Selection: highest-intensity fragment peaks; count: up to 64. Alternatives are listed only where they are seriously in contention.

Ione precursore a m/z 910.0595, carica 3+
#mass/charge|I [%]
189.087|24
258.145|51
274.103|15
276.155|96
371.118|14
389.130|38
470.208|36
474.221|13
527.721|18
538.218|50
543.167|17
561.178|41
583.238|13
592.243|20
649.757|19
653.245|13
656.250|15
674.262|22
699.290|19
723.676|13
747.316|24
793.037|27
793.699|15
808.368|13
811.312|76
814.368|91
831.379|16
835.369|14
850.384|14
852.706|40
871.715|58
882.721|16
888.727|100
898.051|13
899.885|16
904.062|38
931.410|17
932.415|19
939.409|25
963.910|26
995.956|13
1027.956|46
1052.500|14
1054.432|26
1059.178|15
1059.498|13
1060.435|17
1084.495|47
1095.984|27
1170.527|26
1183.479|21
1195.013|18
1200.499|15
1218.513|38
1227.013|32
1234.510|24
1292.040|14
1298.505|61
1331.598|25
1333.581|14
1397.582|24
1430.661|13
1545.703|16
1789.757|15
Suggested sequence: DGN[Deamidated]TGDIKEEGTLVDEDKGTDM[Oxidation]DEK (confidence 90%)
Calculated mass: 2727.1553 Da | Precursor error: +0.5 ppm | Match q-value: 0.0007 | Measured neutral mass: 2727.157 Da
Labelled peaks: 888.73 -> precursor-CH4SO^3, 276.16 -> y2, 814.37 -> y22^3, 811.31 -> y7, 1298.51 -> y11, 871.72 -> y24^3, 258.15 -> y2-H2O, 538.22 -> y4, 1084.50 -> y19^2, 1027.96 -> y18^2, 561.18 -> b6, 852.71 -> y23^3, 389.13 -> b4, 1218.51 -> b12, 904.06 -> precursor-H2O^3, 470.21 -> y8^2, 1227.01 -> b23^2, 1095.98 -> b21^2, 1170.53 -> y21^2, 1054.43 -> y9, 963.91 -> y17^2, 939.41 -> y8, 1331.60 -> b13, 747.32 -> y13-NH3^2, 1234.51 -> y11-CH4SO, 1397.58 -> y12, 674.26 -> b7, 1183.48 -> y10, 592.24 -> y10^2, 649.76 -> y11^2, 699.29 -> y12^2, 527.72 -> y9^2, 543.17 -> b6-H2O, 1060.44 -> b10, 1545.70 -> b15, 1200.50 -> b12-H2O, 274.10 -> internal GN[Deamidated]T, 656.25 -> b7-H2O, 1789.76 -> b17, 1333.58 -> y12-CH4SO, 1052.50 -> y19-CH4SO^2, 371.12 -> b4-H2O, 1430.66 -> b14, 474.22 -> y4-CH4SO, 653.25 -> y5, 583.24 -> y10-H2O^2, 995.96 -> y18-CH4SO^2

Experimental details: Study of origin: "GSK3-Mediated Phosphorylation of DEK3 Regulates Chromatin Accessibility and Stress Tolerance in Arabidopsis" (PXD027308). The biological source of the sample is Arabidopsis thaliana. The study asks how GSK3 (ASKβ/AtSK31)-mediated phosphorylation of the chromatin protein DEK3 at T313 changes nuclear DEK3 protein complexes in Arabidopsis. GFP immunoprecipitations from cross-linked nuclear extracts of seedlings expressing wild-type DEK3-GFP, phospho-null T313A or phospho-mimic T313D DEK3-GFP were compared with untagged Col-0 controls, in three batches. Conditions of this sample: material: seedling nuclei; time: 10 days old; genotype: DEK3 T313A-GFP (phospho-null); treatment: GFP immunoprecipitation; extract: anti-GFP pull-down of cross-linked nuclear extract. The proteins underwent trypsin digestion. The instrument in this experiment was Q Exactive; ions were fragmented by HCD.